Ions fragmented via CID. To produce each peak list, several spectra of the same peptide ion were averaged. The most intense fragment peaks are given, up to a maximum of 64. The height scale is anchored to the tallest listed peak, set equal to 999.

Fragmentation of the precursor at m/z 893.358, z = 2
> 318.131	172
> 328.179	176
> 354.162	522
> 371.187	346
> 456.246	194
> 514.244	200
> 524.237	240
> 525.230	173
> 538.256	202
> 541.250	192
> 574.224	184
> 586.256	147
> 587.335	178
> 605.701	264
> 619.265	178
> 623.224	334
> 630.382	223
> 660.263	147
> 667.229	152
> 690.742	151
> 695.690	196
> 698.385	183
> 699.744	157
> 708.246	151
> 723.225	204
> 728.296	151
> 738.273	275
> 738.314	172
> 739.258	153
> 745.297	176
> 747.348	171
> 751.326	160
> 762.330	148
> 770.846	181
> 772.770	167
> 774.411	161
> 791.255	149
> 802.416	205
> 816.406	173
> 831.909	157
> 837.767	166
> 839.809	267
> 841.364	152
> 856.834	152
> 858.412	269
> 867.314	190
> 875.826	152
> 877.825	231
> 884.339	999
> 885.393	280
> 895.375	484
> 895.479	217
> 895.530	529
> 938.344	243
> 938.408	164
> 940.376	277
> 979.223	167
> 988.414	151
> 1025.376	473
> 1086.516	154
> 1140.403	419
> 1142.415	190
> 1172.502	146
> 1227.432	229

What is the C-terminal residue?
The residue is arginine (R).

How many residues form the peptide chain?
Number of residues: 16.

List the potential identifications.
QLESTSDSAEDSMDDR
Est. probability: 0.99

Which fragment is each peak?
int EST: 318.131
b3-NH3: 354.162
b3: 371.187
b5-H2O: 541.250
y11-NH3(2+): 605.701
y5: 623.224
y13-NH3(2+): 699.744
y13(2+): 708.246
y6: 738.273
y14(2+): 772.770
y7: 867.314
prec-H2O(2+): 884.339
y8: 938.344
y9: 1025.376
y10: 1140.403
y11: 1227.432

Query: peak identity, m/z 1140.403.
m/z 1140.403 represents y10, namely the last 10 residues (DSAEDSMDDR), charge 1+.

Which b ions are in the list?
b3.

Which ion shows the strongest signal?
mz=884.339; ion=prec-H2O(2+); description=the whole peptide after loss of water